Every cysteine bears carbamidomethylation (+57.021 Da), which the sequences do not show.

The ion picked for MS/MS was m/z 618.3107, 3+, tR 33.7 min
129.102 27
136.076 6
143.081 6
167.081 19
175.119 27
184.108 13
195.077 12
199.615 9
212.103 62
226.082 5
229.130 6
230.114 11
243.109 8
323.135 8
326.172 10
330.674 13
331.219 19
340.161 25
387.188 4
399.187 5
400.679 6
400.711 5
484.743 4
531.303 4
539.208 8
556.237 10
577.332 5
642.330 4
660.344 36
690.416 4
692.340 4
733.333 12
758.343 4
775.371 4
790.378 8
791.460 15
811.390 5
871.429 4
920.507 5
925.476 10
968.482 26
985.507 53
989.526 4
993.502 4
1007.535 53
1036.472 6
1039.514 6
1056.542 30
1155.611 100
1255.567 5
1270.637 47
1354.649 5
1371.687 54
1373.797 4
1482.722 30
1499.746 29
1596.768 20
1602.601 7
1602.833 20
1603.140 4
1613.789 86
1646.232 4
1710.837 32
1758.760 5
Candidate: AAPNQTDVAPLDEAERR
Confidence in the match: firm
PTMs: none; Formula: C76H125N25O29; Calculated monoisotopic mass: 1851.9075 Da; Matched intensity: 71%; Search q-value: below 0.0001; Species: Schistosoma mansoni; Residues the ladder does not order: P10-L11, A14-E15
Matched peaks: y10 1155.611; y14 1613.789; internal-PN 212.103; y12 1371.687; y8 985.507; y11 1270.637; y5 660.344; y15 1710.837; y9 1056.542; y13-NH3 1482.722; y13 1499.746; y1 175.119; y8-NH3 968.482; internal-PNQ 340.161; y14-NH3 1596.768; y2 331.219; internal-PN-CO 184.108; y5++ 330.674; internal-PNQTD 556.237; internal-PLD 326.172; internal-NQ 243.109; b2 143.081; y9-NH3 1039.514; y12-NH3 1354.649; y6 775.371; internal-TDVA 387.188; y4 531.303; y5-H2O 642.330; y6-NH3 758.343; y7-NH3 871.429; y8-NH3++ 484.743
Probably co-isolated: TQSETLTLTSR (2+), giving b2 230.114; y5 577.332; y6 690.416; y7 791.460; y8 920.507; y9 1007.535

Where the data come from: Derived from Schistosoma mansoni. Conditions of this sample: material: esophageal fragment; time: adult, 45 days after mouse infection. Digestion was done with trypsin.